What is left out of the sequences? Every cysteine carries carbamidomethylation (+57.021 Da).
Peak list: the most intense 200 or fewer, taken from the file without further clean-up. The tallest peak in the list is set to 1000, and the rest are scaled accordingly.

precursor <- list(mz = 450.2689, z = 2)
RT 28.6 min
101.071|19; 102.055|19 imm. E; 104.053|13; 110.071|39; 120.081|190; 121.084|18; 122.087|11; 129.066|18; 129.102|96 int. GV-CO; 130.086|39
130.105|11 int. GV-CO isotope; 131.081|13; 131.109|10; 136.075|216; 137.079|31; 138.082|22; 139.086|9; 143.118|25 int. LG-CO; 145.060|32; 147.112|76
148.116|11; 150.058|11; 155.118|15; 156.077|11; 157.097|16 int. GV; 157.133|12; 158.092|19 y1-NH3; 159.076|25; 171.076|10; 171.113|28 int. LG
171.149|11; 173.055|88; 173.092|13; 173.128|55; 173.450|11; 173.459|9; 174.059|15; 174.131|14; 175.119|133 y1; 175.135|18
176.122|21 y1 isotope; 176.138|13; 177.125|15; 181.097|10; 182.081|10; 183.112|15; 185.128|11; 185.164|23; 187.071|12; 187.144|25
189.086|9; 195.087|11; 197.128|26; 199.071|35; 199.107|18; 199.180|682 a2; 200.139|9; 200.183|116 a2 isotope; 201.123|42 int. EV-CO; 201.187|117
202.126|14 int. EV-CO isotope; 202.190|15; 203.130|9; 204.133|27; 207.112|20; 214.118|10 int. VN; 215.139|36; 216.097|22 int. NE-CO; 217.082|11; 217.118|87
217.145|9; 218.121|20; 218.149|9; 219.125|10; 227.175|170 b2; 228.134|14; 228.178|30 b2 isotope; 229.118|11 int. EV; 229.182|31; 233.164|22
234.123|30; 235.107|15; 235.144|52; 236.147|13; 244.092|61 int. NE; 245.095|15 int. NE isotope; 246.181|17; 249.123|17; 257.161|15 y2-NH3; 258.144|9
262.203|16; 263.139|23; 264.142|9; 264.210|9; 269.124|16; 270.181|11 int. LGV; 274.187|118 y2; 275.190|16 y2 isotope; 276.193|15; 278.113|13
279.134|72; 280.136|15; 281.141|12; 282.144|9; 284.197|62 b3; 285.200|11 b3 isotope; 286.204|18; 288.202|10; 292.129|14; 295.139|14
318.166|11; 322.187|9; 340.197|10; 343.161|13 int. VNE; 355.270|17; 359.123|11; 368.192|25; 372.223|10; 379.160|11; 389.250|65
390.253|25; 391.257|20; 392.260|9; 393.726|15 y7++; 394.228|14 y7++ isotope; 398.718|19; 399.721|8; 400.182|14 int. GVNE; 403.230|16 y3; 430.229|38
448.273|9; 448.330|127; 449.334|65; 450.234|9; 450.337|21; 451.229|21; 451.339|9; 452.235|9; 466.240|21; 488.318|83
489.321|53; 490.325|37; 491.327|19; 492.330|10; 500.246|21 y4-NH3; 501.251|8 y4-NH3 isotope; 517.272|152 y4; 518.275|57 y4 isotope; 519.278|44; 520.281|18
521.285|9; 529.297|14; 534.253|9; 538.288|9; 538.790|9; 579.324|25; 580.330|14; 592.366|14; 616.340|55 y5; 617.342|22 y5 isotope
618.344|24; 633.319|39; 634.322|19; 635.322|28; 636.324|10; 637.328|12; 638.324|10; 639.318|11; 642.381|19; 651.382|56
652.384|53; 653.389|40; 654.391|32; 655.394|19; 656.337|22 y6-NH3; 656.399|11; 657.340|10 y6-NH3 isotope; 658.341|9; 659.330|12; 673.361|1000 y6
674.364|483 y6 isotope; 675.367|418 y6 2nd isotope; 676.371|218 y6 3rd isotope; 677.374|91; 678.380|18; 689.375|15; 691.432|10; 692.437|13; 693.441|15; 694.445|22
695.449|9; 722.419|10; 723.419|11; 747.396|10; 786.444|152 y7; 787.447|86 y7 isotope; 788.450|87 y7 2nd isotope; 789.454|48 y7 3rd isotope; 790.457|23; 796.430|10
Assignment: LLGVNEVR - 99%
Modified residues: none
Elemental formula: C39H70N12O12
Theoretical neutral mass: 898.5236 Da
Error: -0.4 ppm
Bond coverage: 7 of 7
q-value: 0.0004
From protein: GTP cyclohydrolase-2 (ribA, P0A7I8)
Measured neutral mass: 898.523 Da
Residues the ladder does not order: none

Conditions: Sample from Escherichia coli. Conditions of this sample: material: cells; medium: M9 minimal medium with glucose; extract: TCA-acetone protein extract, FASP tryptic digest; treatment: 13C-glucose labelling; dose: 5% 13C atom abundance. Protein digestion was performed with trypsin. Mass spectrometer: Orbitrap Fusion. Fragmentation method: HCD.